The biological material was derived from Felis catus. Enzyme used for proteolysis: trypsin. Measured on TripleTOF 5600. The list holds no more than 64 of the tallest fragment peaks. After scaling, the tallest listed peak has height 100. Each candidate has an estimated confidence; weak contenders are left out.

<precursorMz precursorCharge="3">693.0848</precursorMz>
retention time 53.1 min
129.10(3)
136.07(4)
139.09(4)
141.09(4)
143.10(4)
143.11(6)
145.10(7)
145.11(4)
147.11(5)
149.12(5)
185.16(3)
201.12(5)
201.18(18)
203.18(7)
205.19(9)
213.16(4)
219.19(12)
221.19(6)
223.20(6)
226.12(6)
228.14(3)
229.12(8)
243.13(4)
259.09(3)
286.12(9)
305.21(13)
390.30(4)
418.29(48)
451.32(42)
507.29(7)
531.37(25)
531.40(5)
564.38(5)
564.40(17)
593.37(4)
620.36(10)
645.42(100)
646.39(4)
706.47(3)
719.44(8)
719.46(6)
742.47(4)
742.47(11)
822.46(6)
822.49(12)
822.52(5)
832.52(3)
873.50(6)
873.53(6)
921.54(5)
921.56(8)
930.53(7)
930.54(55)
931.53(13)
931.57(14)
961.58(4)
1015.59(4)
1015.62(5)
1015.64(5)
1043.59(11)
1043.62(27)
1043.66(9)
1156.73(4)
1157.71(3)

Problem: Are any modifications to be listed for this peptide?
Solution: Yes. What should be reported: an iTRAQ 8-plex tag on the N-terminus and an iTRAQ 8-plex tag on K13.

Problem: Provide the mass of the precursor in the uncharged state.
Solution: 2076.233 Da, calculated as (m/z − 1.00728) × 3.

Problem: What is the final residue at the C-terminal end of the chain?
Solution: K = lysine.

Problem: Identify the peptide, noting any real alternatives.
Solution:
1) (+304.21)-IINPMGLLVEELK(+304.21) - confident

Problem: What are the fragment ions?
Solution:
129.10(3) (none)
136.07(4) (none)
139.09(4) (none)
141.09(4) (none)
143.10(4) (none)
143.11(6) (none)
145.10(7) (none)
145.11(4) (none)
147.11(5) (none)
149.12(5) (none)
185.16(3) (none)
201.12(5) (none)
201.18(18) (none)
203.18(7) (none)
205.19(9) (none)
213.16(4) (none)
219.19(12) (none)
221.19(6) (none)
223.20(6) (none)
226.12(6) (none)
228.14(3) (none)
229.12(8) (internal VE)
243.13(4) (none)
259.09(3) (internal EE)
286.12(9) (internal PMG)
305.21(13) (none)
390.30(4) (a1+)
418.29(48) (b1+)
451.32(42) (y1+)
507.29(7) (none)
531.37(25) (b2+)
531.40(5) (none)
564.38(5) (none)
564.40(17) (y2+)
593.37(4) (none)
620.36(10) (none)
645.42(100) (b3+)
646.39(4) (none)
706.47(3) (none)
719.44(8) (none)
719.46(6) (none)
742.47(4) (none)
742.47(11) (b4+)
822.46(6) (none)
822.49(12) (y4+)
822.52(5) (none)
832.52(3) (none)
873.50(6) (none)
873.53(6) (b5+)
921.54(5) (none)
921.56(8) (y5+)
930.53(7) (none)
930.54(55) (b6+)
931.53(13) (none)
931.57(14) (none)
961.58(4) (none)
1015.59(4) (none)
1015.62(5) (none)
1015.64(5) (none)
1043.59(11) (none)
1043.62(27) (b7+)
1043.66(9) (none)
1156.73(4) (b8+)
1157.71(3) (none)